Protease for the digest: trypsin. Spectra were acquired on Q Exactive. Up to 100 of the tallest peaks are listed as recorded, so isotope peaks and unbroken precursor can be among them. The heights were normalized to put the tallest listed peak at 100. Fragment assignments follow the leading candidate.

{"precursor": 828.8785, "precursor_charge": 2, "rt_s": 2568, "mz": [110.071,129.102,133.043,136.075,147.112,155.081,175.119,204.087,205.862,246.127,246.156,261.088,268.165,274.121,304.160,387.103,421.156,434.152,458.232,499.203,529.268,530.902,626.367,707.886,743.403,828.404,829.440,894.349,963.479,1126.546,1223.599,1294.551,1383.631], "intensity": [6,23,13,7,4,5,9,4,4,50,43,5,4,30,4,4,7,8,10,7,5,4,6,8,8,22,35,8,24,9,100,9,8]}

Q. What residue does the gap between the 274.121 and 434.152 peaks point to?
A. The residue mass of cysteine (C) with carbamidomethylation is 160.031, which matches the gap of 160.031.

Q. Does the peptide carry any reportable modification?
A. Yes, the following: carbamidomethylation on C1 and carbamidomethylation on C3.

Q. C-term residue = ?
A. Residue: arginine (R).

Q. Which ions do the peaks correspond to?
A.
m/z 1223.599: y11
m/z 246.127: a2
m/z 246.156: y2
m/z 274.121: b2
m/z 963.479: y9
m/z 133.043: a1
m/z 458.232: y4
m/z 1126.546: y10
m/z 175.119: y1
m/z 1383.631: y12
m/z 434.152: b3
m/z 743.403: y7
m/z 136.075: Y immonium
m/z 529.268: y5

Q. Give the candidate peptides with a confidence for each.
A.
1. C(cam)IC(cam)PYGYTLAPDAR: 0.99